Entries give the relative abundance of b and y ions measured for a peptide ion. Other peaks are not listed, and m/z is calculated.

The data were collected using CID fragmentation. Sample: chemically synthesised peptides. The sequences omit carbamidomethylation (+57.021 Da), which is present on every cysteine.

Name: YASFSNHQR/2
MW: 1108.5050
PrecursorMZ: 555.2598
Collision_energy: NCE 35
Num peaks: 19
175.119 4 y1
235.108 20 b2
303.178 20 y2
321.159 4 y5++
322.140 10 b3
394.694 11 y6++
404.175 1 b7++
438.210 100 y7++
440.236 12 y3
468.204 1 b8++
469.208 4 b4
473.728 33 y8++
641.311 45 y5
670.283 2 b6
788.380 19 y6
807.342 13 b7
875.412 49 y7
935.401 8 b8
946.449 3 y8

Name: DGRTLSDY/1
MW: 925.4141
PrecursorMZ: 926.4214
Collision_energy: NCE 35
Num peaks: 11
297.108 1 y2
329.157 2 b3
384.140 1 y3
430.204 1 b4
497.224 1 y4
543.289 2 b5
598.272 1 y5
630.321 22 b6
745.348 100 b7
754.373 2 y6
811.394 74 y7

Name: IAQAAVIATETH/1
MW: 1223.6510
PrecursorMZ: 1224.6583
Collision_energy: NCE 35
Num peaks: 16
384.224 6 b4
455.261 2 b5
487.215 14 y4
554.330 67 b6
558.252 69 y5
667.414 94 b7
671.336 100 y6
738.451 75 b8
770.404 40 y7
839.499 25 b9
841.441 50 y8
912.479 29 y9
968.541 30 b10
1040.537 6 y10
1069.589 68 b11
1111.574 7 y11

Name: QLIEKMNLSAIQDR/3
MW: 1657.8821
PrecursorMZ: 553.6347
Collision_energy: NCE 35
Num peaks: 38
175.119 7 y1
209.606 1 y3++
242.150 7 b2
266.148 15 y4++
290.146 11 y2
301.666 9 y5++
306.689 1 b5++
345.182 19 y6++
355.234 5 b3
372.210 1 b6++
401.725 10 y7++
418.204 57 y3
429.231 1 b7++
458.746 4 y8++
484.277 3 b4
485.773 6 b8++
524.266 7 y9++
529.289 9 b9++
531.289 82 y4
564.808 7 b10++
588.314 21 y10++
602.326 68 y5
612.372 2 b5
621.350 3 b11++
652.835 45 y11++
685.379 3 b12++
689.358 74 y6
709.377 100 y12++
742.893 1 b13++
743.412 4 b6
765.919 4 y13++
802.442 9 y7
857.455 1 b7
916.485 2 y8
970.539 2 b8
1047.525 1 y9
1057.571 1 b9
1128.608 1 b10

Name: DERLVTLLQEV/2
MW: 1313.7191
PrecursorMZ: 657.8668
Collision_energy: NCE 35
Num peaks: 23
245.077 1 b2
247.129 6 y2
307.169 1 b5++
375.187 18 y3
401.178 3 b3
414.235 1 b7++
470.777 7 b8++
488.271 26 y4
514.262 3 b4
534.806 7 b9++
599.327 100 b10++
601.356 12 y5
613.330 55 b5
702.403 37 y6
714.378 16 b6
801.472 3 y7
827.462 55 b7
914.556 2 y8
940.546 64 b8
1068.605 39 b9
1070.657 2 y9
1197.647 2 b10
1199.699 1 y10

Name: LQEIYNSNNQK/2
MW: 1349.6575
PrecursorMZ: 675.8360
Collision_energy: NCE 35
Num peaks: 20
242.150 33 b2
275.171 4 y2
371.193 44 b3
389.214 6 y3
434.201 2 y7++
484.277 27 b4
503.257 12 y4
555.265 5 y9++
590.289 30 y5
619.294 11 y10++
647.340 21 b5
704.332 49 y6
761.383 8 b6
848.415 4 b7
867.396 100 y7
962.458 3 b8
980.480 42 y8
1076.501 3 b9
1109.522 82 y9
1204.559 5 b10

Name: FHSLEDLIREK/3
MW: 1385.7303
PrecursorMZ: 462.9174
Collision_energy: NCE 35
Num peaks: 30
138.581 1 y2++
147.113 2 y1
216.632 1 y3++
243.129 1 b4++
273.174 2 y4++
276.155 1 y2
285.135 46 b2
329.716 56 y5++
365.164 1 b6++
372.167 3 b3
387.229 13 y6++
421.706 2 b7++
432.257 8 y3
451.751 72 y7++
485.251 1 b4
508.293 10 y8++
545.341 11 y4
551.809 100 y9++
556.298 4 b9++
614.293 4 b5
620.338 30 y10++
620.820 30 b10++
658.425 2 y5
729.320 20 b6
773.452 3 y6
842.404 3 b7
902.494 2 y7
955.488 1 b8
1015.578 1 y8
1111.589 1 b9

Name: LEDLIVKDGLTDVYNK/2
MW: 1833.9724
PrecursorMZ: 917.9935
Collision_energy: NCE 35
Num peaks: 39
261.156 3 y2
358.161 32 b3
424.219 20 y3
455.237 4 y8++
471.245 25 b4
492.274 2 b9++
523.287 34 y4
576.798 5 y10++
584.329 19 b5
599.340 1 b11++
626.333 8 y11++
638.314 17 y5
656.853 6 b12++
682.875 3 y12++
683.397 21 b6
706.388 2 b13++
739.362 62 y6
739.417 62 y13++
787.919 6 b14++
796.930 53 y14++
811.492 6 b7
844.941 9 b15++
861.451 8 y15++
909.468 81 y8
926.519 18 b8
983.541 4 b9
1024.495 84 y9
1096.625 11 b10
1152.589 88 y10
1197.672 6 b11
1251.658 100 y11
1312.699 35 b12
1364.742 21 y12
1411.768 20 b13
1477.826 2 y13
1574.831 11 b14
1592.853 3 y14
1688.874 6 b15
1721.896 1 y15

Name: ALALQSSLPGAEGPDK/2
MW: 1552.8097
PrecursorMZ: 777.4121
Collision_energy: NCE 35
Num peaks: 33
256.166 5 b3
262.140 1 y2
359.193 2 y3
369.250 6 b4
416.214 12 y4
442.230 1 y9++
485.746 1 y10++
497.308 8 b5
529.262 1 y11++
545.257 6 y5
584.340 8 b6
593.291 3 y12++
616.294 2 y6
649.833 10 y13++
671.372 10 b7
673.315 5 y7
685.352 5 y14++
741.894 1 y15++
770.368 100 y8
784.456 5 b8
881.509 2 b9
883.452 20 y9
938.531 1 b10
970.484 23 y10
1009.568 3 b11
1057.516 42 y11
1138.610 7 b12
1185.575 18 y12
1195.632 2 b13
1292.684 1 b14
1298.659 2 y13
1369.696 1 y14
1407.711 1 b15

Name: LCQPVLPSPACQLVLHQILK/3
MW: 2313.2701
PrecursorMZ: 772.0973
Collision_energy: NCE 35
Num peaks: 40
251.173 1 y4++
260.197 1 y2
274.122 6 b2
373.281 1 y3
376.245 1 y6++
402.181 7 b3
425.779 1 y7++
482.321 1 y8++
499.233 1 b4
501.340 1 y4
546.350 1 y9++
598.302 2 b5
626.366 1 y10++
638.398 2 y5
661.884 1 y11++
710.411 2 y12++
711.386 6 b6
751.482 2 y6
753.927 5 y13++
802.453 36 y14++
808.439 1 b7
850.551 2 y7
858.995 8 y15++
895.471 1 b8
907.476 1 b16++
908.529 4 y16++
957.056 100 y17++
963.635 1 y8
971.505 1 b17++
992.523 1 b9
1021.085 18 y18++
1028.047 1 b18++
1063.560 1 b10
1084.590 1 b19++
1091.693 1 y9
1223.591 1 b11
1251.724 1 y10
1322.761 1 y11
1419.814 1 y12
1603.899 1 y14

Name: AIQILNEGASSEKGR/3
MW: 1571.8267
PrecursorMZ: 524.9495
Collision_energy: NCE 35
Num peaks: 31
175.119 1 y1
185.128 8 b2
232.140 1 y2
245.143 1 y4++
288.659 1 y5++
313.187 16 b3
332.175 1 y6++
360.235 1 y3
367.693 1 y7++
396.204 3 y8++
426.271 8 b4
460.725 2 y9++
489.278 1 y4
517.747 16 y10++
539.355 4 b5
574.289 24 y11++
576.310 1 y5
630.831 35 y12++
653.398 1 b6
663.342 1 y6
671.354 1 b13++
694.860 100 y13++
734.379 1 y7
751.402 1 y14++
782.441 1 b7
791.401 1 y8
839.462 1 b8
910.499 1 b9
997.531 1 b10
1034.486 1 y10
1213.606 1 b12

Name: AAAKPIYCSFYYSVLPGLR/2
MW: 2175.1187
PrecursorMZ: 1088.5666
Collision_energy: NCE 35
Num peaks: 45
342.214 2 b4
345.224 1 y3
439.266 1 b5
442.277 23 y4
481.742 1 b9++
534.298 1 y9++
552.350 4 b6
555.276 11 b10++
555.361 11 y5
607.832 1 y10++
651.348 1 y11++
654.430 4 y6
715.414 7 b7
718.339 1 b12++
731.363 1 y12++
741.462 14 y7
761.855 1 b13++
811.390 2 b14++
812.895 2 y13++
869.437 1 y14++
875.444 5 b8
904.525 13 y8
916.458 1 b16++
917.963 15 y15++
944.969 2 b17++
962.476 4 b9
982.011 29 y16++
1001.511 1 b18++
1053.048 4 y18++
1067.588 14 y9
1109.545 4 b10
1214.657 7 y10
1272.608 5 b11
1301.689 14 y11
1435.672 7 b12
1461.719 23 y12
1522.703 2 b13
1621.772 8 b14
1624.783 21 y13
1734.856 19 b15
1737.867 4 y14
1831.909 1 b16
1834.920 100 y15
1888.930 1 b17
1963.015 1 y16

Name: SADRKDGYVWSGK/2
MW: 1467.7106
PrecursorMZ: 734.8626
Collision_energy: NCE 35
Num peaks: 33
274.103 4 b3
291.166 29 y3
337.167 1 b6++
370.192 1 y6++
398.703 1 y7++
430.204 12 b4
447.209 3 b8++
456.217 1 y8++
477.246 53 y4
496.743 5 b9++
520.264 2 y9++
558.299 17 b5
576.314 26 y5
589.783 22 b10++
598.315 100 y10++
633.299 24 b11++
655.828 15 y11++
661.810 19 b12++
673.326 90 b6
691.347 11 y12++
730.348 1 b7
739.377 1 y6
796.399 76 y7
893.411 29 b8
911.426 17 y8
992.480 85 b9
1039.521 13 y9
1178.559 56 b10
1195.622 1 y10
1265.591 12 b11
1310.649 1 y11
1322.612 7 b12
1381.686 1 y12

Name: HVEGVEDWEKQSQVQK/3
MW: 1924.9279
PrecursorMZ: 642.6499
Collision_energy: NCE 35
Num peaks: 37
212.103 1 b4++
237.135 9 b2
251.653 1 y4++
275.171 4 y2
295.169 2 y5++
326.158 5 b6++
359.198 3 y6++
366.177 4 b3
374.240 5 y3
423.199 10 b4
423.246 10 y7++
487.767 7 y8++
502.298 9 y4
522.267 10 b5
541.233 10 b9++
580.807 27 y9++
589.330 33 y5
605.280 25 b10++
669.310 10 b11++
712.826 11 b12++
717.389 15 y6
766.337 23 b7
776.855 10 b13++
780.886 24 y13++
826.389 11 b14++
845.408 100 y14++
845.484 100 y7
890.418 12 b15++
894.942 26 y15++
952.416 8 b8
974.527 6 y8
1081.458 14 b9
1160.606 2 y9
1209.553 2 b10
1275.633 1 y10
1337.612 1 b11
1424.644 1 b12